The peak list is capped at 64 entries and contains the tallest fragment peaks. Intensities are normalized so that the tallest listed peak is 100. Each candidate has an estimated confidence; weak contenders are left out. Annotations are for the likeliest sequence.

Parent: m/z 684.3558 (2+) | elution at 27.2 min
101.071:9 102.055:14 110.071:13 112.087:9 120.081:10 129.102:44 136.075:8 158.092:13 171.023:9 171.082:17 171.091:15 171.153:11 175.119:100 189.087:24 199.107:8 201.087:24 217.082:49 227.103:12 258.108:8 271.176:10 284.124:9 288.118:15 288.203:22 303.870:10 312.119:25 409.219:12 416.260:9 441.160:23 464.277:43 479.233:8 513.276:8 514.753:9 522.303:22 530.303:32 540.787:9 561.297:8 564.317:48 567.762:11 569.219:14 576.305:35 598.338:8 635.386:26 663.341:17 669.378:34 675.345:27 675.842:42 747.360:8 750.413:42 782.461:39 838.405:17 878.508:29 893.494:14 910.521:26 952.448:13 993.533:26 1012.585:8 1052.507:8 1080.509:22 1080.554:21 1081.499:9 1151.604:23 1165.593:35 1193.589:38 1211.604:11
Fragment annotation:
101.07,imm Q
102.06,imm E
112.09,imm R-NH3
158.09,y_1-NH3
175.12,y_1
201.09,internal EA
258.11,internal EQ
271.18,y_2-NH3
284.12,a_3
288.20,y_2
312.12,b_3
416.26,y_3
441.16,b_4
464.28,y_7 2+
513.28,y_4-NH3
530.30,y_4
564.32,y_9 2+
569.22,b_5
669.38,y_5-NH3
675.35,p-H2O 2+
675.84,p-NH3 2+
782.46,y_6-NH3
838.41,b_7
910.52,y_7-NH3
952.45,b_8
1052.51,a_9
1080.51,b_9
1165.59,a_10
1193.59,b_10
Candidate sequences:
* (pyro)-QEAEQLRNQIR (prob. 99%)
Modifications: cyclisation to pyroglutamate on the N-terminus
Calculated mass: 1366.6953 Da
Precursor error: +1.3 ppm
Intensity explained: 55%
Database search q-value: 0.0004
From protein: Guanine nucleotide-binding protein G(I)/G(S)/G(T) subunit beta-2 (GNB2, P62879)
Location: 9-19
Measured neutral mass: 1366.697 Da
Apparently also in the isolation window: SEASDKDILFSR (2+), giving b_2 217.08, b_3 288.12, y_3 409.22, y_4 522.30, y_5 635.39, y_6 750.41, y_7 878.51, y_8 993.53, y_10 1151.60

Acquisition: Taxon: Homo sapiens. Recorded for this sample: material: right atrium biopsy; clinical group: mitral valve regurgitation; fraction: 9. Digestion was done with trypsin. Instrument and fragmentation method: Q Exactive, HCD.